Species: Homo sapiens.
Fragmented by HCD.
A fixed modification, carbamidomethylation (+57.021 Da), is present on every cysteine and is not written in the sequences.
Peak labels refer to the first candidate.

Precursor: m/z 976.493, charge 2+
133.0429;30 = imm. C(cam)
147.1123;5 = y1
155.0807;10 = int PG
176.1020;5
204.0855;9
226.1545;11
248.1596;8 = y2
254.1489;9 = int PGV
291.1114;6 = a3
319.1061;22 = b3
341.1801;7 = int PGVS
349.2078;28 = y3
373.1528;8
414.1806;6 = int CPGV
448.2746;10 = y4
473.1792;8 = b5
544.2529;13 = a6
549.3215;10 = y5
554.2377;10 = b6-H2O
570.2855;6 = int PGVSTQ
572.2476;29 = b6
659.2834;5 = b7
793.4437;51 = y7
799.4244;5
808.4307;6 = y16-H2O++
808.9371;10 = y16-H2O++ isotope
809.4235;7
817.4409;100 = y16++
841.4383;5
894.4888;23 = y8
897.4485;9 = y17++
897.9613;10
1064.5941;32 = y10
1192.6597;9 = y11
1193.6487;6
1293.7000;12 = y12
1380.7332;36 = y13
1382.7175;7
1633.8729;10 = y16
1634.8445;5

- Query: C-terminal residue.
  K = lysine.

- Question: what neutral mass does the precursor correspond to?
  The calculation (m/z − 1.00728) × 2 returns 1950.971 Da.

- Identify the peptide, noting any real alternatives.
  TGCPGVSTQGLTPFTVTTK
Estimated probability: 99%
Also possible: none found

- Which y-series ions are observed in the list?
  y1, y2, y3, y4, y5, y7, y8, y10, y11, y12, y13, y16 and y17.